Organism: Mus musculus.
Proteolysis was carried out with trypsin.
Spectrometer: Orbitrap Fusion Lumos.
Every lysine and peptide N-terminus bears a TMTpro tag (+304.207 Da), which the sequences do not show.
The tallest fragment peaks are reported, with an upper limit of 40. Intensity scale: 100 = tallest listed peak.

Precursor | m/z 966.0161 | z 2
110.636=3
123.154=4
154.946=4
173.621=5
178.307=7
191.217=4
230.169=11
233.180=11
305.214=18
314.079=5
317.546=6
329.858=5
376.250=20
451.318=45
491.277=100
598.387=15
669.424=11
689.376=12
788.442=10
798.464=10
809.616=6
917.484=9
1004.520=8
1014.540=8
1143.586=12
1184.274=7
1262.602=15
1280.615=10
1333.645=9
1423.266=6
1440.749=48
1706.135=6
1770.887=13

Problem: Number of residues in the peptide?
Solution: 12 residues.

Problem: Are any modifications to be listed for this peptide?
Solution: No, none to report.

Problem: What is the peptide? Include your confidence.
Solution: ADPTVESEEAFK
Estimated probability: 0.99

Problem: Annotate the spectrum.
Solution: 451.318 [y1], 598.387 [y2], 669.424 [y3], 798.464 [y4], 1014.540 [y6], 1143.586 [y7], 1440.749 [y10], 376.250 [b1], 491.277 [b2], 689.376 [b4], 788.442 [b5], 917.484 [b6], 1004.520 [b7], 1262.602 [b9], 1333.645 [b10], 305.214 [whole tag]

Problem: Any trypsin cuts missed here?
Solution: The peptide contains none.

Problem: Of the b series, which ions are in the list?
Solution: b1, b2, b4, b5, b6, b7, b9 and b10.